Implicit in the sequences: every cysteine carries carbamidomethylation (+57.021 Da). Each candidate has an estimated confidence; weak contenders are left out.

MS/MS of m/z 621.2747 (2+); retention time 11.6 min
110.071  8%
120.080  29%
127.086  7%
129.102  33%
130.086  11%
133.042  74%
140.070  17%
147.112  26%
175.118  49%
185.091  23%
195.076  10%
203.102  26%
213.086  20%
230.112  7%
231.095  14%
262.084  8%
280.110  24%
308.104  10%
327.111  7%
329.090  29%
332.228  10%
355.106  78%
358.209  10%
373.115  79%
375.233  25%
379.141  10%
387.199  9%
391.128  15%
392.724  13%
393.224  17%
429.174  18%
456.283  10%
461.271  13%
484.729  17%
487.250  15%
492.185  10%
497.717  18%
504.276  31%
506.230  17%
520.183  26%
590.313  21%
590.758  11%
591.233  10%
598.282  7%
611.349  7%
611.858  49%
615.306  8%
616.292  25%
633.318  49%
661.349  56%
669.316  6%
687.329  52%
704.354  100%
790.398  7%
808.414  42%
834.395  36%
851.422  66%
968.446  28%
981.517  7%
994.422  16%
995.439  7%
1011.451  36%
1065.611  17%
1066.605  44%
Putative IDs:
- ETCFAEEGK[Carbamyl]K (90%)
PTMs: carbamylation on K9; Molecular formula: C51H80N14O20S; Calculated monoisotopic mass: 1240.5394 Da; Error: -3.7 ppm; Explained intensity: 58%; Bonds covered: 7 of 9; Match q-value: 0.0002; Protein's organism: Homo sapiens; Neutral mass: 1240.535 Da; Stretches of unproven order: E1-T2, G8-K9
Peak labels: y1 at 147.112, y3 at 375.233, y4 at 504.276, y5 at 633.318, y6 at 704.354, y7 at 851.422, y8 at 1011.451, y8(2+) at 506.230, b2 at 231.095, b3 at 391.128, y1-H2O at 129.102, y1-NH3 at 130.086, y3-NH3 at 358.209, y4-NH3 at 487.250, y5-H2O at 615.306, y5-NH3 at 616.292, y6-NH3 at 687.329, y7-NH3 at 834.395, y8-NH3 at 994.422, y8-NH3(2+) at 497.717, b2-H2O at 213.086, b3-H2O at 373.115, b4-H2O at 520.183, a2 at 203.102, int. TC at 262.084, int. CF-CO at 280.110, int. CF at 308.104, int. CFA at 379.141, imm. F at 120.080, imm. C(cam) at 133.042

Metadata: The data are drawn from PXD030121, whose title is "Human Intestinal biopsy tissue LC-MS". Sample origin: Homo sapiens. The sample: material: colon biopsy tissue; clinical group: severe ulcerative colitis; treatment: none (no infliximab history). Digestion enzyme: trypsin. MS2 spectra: HCD, acquired on Orbitrap Exploris 480.